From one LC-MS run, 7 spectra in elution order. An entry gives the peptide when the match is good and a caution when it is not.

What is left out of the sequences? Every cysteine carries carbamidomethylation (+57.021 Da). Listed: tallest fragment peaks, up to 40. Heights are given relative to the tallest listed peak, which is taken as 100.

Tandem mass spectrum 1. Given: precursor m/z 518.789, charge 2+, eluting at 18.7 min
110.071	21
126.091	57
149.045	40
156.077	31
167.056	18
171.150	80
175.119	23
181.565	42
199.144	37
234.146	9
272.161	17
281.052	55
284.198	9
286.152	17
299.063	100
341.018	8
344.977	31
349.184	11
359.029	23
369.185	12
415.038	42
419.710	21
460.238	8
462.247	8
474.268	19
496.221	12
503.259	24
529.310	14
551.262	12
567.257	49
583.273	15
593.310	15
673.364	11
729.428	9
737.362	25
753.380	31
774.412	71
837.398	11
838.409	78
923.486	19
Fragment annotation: 126.09: Imm-K(ac)-17 | 234.15: y2 | 284.20: b2 | 462.25: y7^2 | 583.27: y5 | 753.38: y6 | 923.49: y7
Leading candidate: IK[Acetyl]K[Acetyl]YGESK
Conf.: toss-up
Other possibilities: none found
Precursor neutral mass: 1035.563 Da

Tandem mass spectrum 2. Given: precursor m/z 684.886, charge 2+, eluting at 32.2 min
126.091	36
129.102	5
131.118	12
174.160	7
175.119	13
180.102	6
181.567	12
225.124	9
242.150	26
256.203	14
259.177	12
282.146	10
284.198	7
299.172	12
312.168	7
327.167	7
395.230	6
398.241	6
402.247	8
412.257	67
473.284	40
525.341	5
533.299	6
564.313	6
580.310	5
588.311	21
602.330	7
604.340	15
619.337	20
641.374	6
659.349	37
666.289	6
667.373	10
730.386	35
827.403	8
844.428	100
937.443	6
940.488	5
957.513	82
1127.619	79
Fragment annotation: 126.09: Imm-K(ac)-17 | 175.12: y1 | 225.12: b2-17 | 242.15: b2 | 256.20: internal K[Acetyl]L-28 | 284.20: internal K[Acetyl]L | 299.17: internal QK[Acetyl] | 395.23: b3-17 | 398.24: internal K[Acetyl]LN | 402.25: y3 | 412.26: b3 | 473.28: y4 | 525.34: b4 | 564.31: y10^2 | 588.31: y5 | 619.34: y11-18^2 | 659.35: y6 | 730.39: y7 | 827.40: y8-17 | 844.43: y8 | 940.49: y9-17 | 957.51: y9 | 1127.62: y10
Leading candidate: IQK[Acetyl]LNAADAGK[Acetyl]R
Conf.: very likely
Other possibilities: none found
Modified residues: acetylation on K3 and acetylation on K11
Formula: C58H101N19O19
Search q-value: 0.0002
Protein: Sterol O-acyltransferase 2 (ARE2, P53629)
Residues: 16-27
Taxon: Saccharomyces cerevisiae
Precursor neutral mass: 1367.757 Da

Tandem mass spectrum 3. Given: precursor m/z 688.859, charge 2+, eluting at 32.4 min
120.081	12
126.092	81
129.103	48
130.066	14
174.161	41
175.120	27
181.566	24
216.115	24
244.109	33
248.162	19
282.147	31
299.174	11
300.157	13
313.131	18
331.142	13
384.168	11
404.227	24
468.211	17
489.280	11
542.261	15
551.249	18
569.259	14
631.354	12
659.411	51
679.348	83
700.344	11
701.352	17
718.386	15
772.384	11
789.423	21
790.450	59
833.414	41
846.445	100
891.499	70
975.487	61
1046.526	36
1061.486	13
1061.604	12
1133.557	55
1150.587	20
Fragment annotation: 120.08: Imm-F | 126.09: Imm-K(ac)-17 | 175.12: y1 | 489.28: y4 | 679.35: parent-18^2 | 718.39: y6 | 833.41: y7 | 1133.56: y9-17 | 1150.59: y9
Leading candidate: QPFK[Acetyl]DQTSNLR as its M+1 isotope
Conf.: near certain
Other possibilities: none found
Modified residues: acetylation on K4
Formula: C59H94N18O20
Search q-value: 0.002
Protein: Serine/threonine-protein kinase PSK1 (PSK1, P31374)
Residues: 294-304
Taxon: Saccharomyces cerevisiae
Precursor neutral mass: 1375.703 Da (M+1 peak)

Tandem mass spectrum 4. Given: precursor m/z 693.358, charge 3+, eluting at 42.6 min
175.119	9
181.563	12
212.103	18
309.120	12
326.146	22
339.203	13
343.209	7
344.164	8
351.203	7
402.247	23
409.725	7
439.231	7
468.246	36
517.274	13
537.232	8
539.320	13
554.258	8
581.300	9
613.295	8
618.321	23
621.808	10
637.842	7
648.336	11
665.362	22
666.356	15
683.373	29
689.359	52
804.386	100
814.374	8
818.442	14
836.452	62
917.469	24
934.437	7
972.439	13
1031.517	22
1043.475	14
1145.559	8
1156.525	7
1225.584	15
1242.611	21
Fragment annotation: 175.12: y1 | 212.10: internal PN | 326.15: internal PNN | 339.20: b3 | 402.25: y3 | 409.73: b7-18^2 | 439.23: internal PNNL | 468.25: b4 | 517.27: y4 | 554.26: internal PNNLD | 581.30: b10^2 | 613.30: y11-17^2 | 618.32: y5 | 621.81: y11^2 | 637.84: b11^2 | 648.34: b6-18 | 689.36: y6 | 804.39: y7 | 818.44: b7-18 | 836.45: b7 | 917.47: y8 | 1031.52: y9 | 1145.56: y10 | 1225.58: y11-17 | 1242.61: y11
Leading candidate: K[Acetyl]PAEPTK[Acetyl]PNNLDATDINR
Conf.: likely
Other possibilities: [Acetyl]-KPAEPTK[Acetyl]PNNLDATDINR [long shot]
The fragments leave the site open.
Precursor neutral mass: 2077.052 Da

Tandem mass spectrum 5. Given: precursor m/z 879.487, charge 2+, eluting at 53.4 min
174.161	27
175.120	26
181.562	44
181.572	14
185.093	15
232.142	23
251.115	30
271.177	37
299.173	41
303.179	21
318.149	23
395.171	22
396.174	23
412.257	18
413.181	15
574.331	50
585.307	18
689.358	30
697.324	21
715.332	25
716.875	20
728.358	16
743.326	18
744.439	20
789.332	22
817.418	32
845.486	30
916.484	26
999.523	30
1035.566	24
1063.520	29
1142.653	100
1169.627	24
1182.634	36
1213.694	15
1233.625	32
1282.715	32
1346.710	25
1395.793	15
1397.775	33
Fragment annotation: 175.12: y1 | 232.14: y2 | 271.18: a4 | 299.17: b4 | 303.18: y3 | 412.26: b5 | 574.33: y6 | 1346.71: y12
Leading candidate: AAGVILK[Carbamyl]M[Oxidation]VQNGTIAGR
Conf.: long shot
Other possibilities: none found
Precursor neutral mass: 1756.959 Da

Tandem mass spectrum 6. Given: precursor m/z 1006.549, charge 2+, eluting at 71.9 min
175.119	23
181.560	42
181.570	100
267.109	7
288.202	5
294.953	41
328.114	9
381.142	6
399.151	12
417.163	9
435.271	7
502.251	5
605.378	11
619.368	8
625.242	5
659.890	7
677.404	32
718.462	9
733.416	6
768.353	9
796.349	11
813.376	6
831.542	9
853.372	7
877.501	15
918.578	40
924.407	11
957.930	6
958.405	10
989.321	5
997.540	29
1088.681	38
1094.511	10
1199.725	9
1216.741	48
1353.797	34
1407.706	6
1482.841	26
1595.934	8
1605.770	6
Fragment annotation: 175.12: y1 | 267.11: internal EH | 288.20: y2 | 328.11: b3-18 | 399.15: b4-18 | 417.16: b4 | 435.27: y3 | 605.38: y4 | 677.40: y10^2 | 718.46: y5 | 733.42: y11-17^2 | 768.35: a7 | 796.35: b7 | 831.54: y6 | 877.50: y14^2 | 918.58: y7 | 924.41: b8 | 997.54: parent-18^2 | 1088.68: y8 | 1094.51: b9 | 1199.73: y9-17 | 1216.74: y9 | 1353.80: y10 | 1407.71: b12 | 1482.84: y11 | 1595.93: y12
Leading candidate: EESALEHQK[Acetyl]SILK[Acetyl]FIR
Conf.: very likely
Other possibilities: none found
Modified residues: acetylation on K9 and acetylation on K13
Formula: C90H146N24O28
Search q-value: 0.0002
Protein: Eukaryotic translation initiation factor 2 subunit gamma (GCD11, P32481)
Residues: 256-271
Taxon: Saccharomyces cerevisiae
Precursor neutral mass: 2011.083 Da

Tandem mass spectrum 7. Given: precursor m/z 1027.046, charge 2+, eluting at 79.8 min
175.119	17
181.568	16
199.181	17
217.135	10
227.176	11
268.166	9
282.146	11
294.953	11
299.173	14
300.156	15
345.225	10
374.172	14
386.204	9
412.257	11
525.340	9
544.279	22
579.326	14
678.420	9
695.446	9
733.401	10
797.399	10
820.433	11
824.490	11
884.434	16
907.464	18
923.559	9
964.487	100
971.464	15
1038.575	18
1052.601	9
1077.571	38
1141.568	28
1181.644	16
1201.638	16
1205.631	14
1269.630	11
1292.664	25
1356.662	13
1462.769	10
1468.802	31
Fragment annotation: 175.12: y1 | 199.18: a2 | 227.18: b2 | 1038.58: y8 | 1201.64: y9 | 1468.80: y11
Leading candidate: IIENDPK[Acetyl]YTFNIFK[Acetyl]AR
Conf.: toss-up
Other possibilities: none found
Precursor neutral mass: 2052.077 Da

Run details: Taxon: Saccharomyces cerevisiae. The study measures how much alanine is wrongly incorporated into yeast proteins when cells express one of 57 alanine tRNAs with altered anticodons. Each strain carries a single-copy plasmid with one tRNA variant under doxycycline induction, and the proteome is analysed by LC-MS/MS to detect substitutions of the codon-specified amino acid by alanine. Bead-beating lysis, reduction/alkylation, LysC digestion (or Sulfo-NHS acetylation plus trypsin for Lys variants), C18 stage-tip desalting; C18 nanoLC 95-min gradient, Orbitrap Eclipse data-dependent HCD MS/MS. Conditions of this sample: material: cells; medium: medium lacking leucine and uracil. The proteins had been digested by trypsin. The spectra come from Orbitrap Eclipse, and fragmentation was by HCD.